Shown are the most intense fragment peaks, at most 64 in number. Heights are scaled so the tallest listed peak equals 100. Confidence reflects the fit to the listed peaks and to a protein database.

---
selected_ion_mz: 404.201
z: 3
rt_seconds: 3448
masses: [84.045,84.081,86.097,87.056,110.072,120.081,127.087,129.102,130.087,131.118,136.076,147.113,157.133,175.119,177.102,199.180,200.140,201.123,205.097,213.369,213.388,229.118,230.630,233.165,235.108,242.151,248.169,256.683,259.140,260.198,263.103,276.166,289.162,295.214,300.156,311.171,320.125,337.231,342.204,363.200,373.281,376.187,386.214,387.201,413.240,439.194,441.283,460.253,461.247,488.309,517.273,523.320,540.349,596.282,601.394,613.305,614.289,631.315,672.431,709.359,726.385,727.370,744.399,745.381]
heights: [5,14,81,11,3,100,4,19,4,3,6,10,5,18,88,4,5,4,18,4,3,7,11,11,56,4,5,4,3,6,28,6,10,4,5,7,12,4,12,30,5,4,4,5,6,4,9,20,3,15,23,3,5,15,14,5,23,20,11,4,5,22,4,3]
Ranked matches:
1) GFDFLNGPSTR: 99%
Modified residues: none
Elemental formula: C54H79N15O17
Calculated mass: 1209.5778 Da
Matched intensity: 68%
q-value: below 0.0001
Observed mass: 1209.581 Da
Order not fixed by the main ion series: G1-F2
Peaks accounted for: 175.119 (y1); 276.166 (y2); 363.200 (y3); 460.253 (y4); 230.630 (y4++); 517.273 (y5); 259.140 (y5++); 631.315 (y6); 744.399 (y7); 205.097 (b2); 320.125 (b3); 613.305 (y6-H2O); 614.289 (y6-NH3); 726.385 (y7-H2O); 727.370 (y7-NH3); 177.102 (a2); 235.108 (int. FD-CO); 263.103 (int. FD); 376.187 (int. DFL); 86.097 (imm. L/I); 87.056 (imm. N); 120.081 (imm. F)

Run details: Sample species: Maribacter sp. MAR_2009_72. Recorded for this sample: strain: MAR_2009_72 (DSM 29384); material: cells; medium: HaHa_100V with 0.3 g/L casamino acids; treatment: galactose; dose: 2 g/L; time: harvest at OD600 0.25. Enzyme used for proteolysis: trypsin. How were the spectra acquired? On Q Exactive HF, using HCD.